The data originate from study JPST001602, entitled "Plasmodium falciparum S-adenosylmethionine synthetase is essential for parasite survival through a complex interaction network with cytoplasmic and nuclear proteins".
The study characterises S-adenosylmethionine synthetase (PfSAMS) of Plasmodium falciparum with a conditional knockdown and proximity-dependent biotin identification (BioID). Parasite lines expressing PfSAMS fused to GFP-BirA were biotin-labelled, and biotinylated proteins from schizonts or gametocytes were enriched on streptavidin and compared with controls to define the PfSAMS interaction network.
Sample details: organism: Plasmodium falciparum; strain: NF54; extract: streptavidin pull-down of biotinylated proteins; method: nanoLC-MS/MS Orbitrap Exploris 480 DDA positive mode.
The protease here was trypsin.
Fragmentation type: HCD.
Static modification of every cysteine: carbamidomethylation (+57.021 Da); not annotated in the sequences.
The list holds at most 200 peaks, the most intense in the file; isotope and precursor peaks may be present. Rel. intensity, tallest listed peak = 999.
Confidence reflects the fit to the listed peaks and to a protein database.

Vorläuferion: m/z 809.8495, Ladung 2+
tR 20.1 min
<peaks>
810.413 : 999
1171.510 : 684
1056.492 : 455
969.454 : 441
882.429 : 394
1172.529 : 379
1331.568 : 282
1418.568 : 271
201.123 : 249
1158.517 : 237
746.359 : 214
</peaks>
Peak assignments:
y7: 882.429
y8: 969.454
y9: 1056.492
y10: 1171.510
y11: 1331.568
y12: 1418.568
b2: 201.123
Putative peptide: LSSCDSSTQDDYLK (90%)
Modifications: only the fixed ones
Chemical formula: C65H103N17O29S
Error: +1.0 ppm
Explained intensity: 60%
Bonds covered: 6 of 13
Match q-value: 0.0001